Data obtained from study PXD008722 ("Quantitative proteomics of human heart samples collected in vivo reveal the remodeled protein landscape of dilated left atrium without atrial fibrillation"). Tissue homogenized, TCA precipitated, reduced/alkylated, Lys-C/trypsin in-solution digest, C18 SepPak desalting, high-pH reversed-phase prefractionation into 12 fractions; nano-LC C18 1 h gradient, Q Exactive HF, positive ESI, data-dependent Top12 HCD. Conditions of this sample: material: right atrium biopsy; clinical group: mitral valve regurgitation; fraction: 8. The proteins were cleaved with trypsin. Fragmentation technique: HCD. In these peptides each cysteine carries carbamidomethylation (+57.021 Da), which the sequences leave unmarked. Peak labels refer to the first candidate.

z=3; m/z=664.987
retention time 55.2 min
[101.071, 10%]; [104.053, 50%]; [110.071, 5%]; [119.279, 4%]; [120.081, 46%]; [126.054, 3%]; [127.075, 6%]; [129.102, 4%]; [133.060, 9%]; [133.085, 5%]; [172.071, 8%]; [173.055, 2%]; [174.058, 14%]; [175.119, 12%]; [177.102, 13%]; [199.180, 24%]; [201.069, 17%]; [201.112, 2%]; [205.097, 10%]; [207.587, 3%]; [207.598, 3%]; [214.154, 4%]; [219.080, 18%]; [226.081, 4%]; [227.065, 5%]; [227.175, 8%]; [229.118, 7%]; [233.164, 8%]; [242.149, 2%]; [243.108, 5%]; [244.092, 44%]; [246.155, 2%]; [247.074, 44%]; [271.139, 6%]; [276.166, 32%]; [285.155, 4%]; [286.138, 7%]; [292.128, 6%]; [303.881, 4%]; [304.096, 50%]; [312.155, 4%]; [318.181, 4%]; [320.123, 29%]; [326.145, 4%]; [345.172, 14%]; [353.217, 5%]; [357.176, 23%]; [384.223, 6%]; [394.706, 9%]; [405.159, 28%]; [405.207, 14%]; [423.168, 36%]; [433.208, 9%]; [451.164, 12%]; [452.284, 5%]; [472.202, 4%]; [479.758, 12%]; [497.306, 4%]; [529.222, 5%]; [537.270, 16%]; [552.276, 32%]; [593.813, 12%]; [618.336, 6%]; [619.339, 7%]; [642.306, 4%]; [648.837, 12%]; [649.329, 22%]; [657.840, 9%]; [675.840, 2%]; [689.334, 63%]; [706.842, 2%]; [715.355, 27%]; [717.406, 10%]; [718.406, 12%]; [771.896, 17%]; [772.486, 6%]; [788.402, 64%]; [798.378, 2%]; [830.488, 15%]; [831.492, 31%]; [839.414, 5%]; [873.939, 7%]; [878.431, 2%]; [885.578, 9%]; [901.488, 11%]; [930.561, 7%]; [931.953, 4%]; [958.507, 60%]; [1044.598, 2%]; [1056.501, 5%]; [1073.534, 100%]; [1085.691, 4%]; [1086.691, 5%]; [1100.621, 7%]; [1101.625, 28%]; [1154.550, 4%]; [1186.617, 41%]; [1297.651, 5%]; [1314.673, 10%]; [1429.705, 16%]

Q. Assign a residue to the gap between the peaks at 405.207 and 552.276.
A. They sit 147.069 apart, and that matches phenylalanine (F) (residue mass 147.068).

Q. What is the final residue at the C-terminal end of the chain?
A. Arginine, written R.

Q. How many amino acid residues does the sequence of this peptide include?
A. It has 17 residues.

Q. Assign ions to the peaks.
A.
175.119	y1 +R
276.166	y2 +T
405.207	y3 +E
552.276	y4 +F
689.334	y5 +H
345.172	y5(2+)
788.402	y6 +V
394.706	y6(2+)
901.488	y7 +I
958.507	y8 +G
479.758	y8(2+)
1073.534	y9 +D
537.270	y9(2+)
1186.617	y10 +I
593.813	y10(2+)
1314.673	y11 +Q
657.840	y11(2+)
1429.705	y12 +D
715.355	y12(2+)
771.896	y13(2+) +I
873.939	y15(2+) +GF
247.074	b2 +MN[+0.9840]
304.096	b3 +G
451.164	b4 +F
1056.501	y9-NH3
1297.651	y11-NH3
648.837	y11-H2O(2+)
649.329	y11-NH3(2+)
706.842	y12-NH3(2+)
219.080	a2
423.168	a4
173.055	internal N[+0.9840]G
177.102	internal GF-CO
205.097	internal GF
214.154	internal QI-CO
229.118	internal ID
242.149	internal QI
244.092	internal DQ
286.138	internal IDG
318.181	internal GFI
320.123	internal N[+0.9840]GF
357.176	internal IDQ
433.208	internal N[+0.9840]GFI
472.202	internal DQID
101.071	imm. Q
104.053	imm. M
110.071	imm. H
120.081	imm. F

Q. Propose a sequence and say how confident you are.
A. MN[+0.9840]GFIDQIDGIVHFETR
Assignment confidence: 95%